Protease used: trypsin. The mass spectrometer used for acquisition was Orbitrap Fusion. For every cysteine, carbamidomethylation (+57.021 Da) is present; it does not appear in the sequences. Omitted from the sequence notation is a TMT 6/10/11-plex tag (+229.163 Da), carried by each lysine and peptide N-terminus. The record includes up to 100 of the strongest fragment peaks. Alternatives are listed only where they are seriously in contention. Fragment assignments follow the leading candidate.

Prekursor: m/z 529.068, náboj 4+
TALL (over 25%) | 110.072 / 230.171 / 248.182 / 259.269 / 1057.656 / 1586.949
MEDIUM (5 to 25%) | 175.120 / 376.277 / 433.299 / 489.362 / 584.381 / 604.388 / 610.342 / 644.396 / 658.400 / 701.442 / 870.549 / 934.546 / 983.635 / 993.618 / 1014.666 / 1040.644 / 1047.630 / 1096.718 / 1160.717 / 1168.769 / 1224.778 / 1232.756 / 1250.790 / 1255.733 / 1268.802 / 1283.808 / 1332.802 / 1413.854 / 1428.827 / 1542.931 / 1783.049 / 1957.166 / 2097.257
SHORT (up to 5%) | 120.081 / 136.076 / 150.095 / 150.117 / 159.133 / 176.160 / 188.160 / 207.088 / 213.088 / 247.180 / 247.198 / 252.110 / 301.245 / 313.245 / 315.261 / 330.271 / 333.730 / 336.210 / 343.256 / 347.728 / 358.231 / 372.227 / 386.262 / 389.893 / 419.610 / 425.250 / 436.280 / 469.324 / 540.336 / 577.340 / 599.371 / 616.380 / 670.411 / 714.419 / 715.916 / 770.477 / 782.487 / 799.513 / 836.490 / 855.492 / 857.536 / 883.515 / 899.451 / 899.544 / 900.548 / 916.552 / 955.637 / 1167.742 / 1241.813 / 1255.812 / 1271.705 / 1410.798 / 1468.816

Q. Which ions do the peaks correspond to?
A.
376.277 y1 +K
433.299 y2 +G
644.396 y4 +NP
934.546 b4
1047.630 b5 +I
1160.717 b6 +I
616.380 b7²⁺ +A
1332.802 b8 +T
799.513 b3-CH4SO
870.549 b4-CH4SO
983.635 b5-CH4SO
1096.718 b6-CH4SO
1268.802 b8-CH4SO
110.072 imm H
230.171 cleaved tag

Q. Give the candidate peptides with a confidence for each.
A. M[Oxidation]KEAIIATHNPGK (probable, 90%)

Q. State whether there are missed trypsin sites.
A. 1 found, after K2.